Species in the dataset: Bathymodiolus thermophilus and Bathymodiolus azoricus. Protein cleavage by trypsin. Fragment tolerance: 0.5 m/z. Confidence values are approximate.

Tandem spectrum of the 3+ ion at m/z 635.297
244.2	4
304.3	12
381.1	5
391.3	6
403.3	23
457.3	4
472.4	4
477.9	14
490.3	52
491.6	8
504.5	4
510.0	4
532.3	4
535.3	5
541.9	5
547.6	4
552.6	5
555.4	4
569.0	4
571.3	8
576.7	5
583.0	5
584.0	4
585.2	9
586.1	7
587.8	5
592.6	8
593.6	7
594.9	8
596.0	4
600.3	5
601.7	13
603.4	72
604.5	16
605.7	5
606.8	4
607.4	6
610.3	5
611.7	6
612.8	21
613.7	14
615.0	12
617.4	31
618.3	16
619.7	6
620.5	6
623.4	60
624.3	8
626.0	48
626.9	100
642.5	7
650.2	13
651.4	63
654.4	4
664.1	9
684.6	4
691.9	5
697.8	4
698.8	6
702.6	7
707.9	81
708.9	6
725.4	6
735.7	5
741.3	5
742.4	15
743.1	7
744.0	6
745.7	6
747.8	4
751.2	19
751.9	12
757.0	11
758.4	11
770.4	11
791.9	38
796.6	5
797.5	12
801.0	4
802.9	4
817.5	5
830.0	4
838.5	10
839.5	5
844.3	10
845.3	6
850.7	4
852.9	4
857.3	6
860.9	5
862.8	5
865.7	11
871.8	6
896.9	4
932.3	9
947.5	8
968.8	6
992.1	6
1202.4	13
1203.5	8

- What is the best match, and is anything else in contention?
  M[Oxidation]PAFGSYTTDDVLSVER
Estimated probability: 0.99

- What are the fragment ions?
  304.3 y2+, 403.3 y3+, 477.9 b9-H2O++, 490.3 y4+, 601.7 b11++, 603.4 y5+, 604.5 y5+ M+1, 607.4 b6+, 651.4 b12++, 702.6 y6+, 707.9 b13++, 742.4 a7+ or b14-H2O++, 751.2 b14++, 770.4 b7+, 791.9 b15-H2O++, 817.5 y7+, 865.7 b16++

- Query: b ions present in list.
  b6, b7, b11, b12, b13, b14 and b16.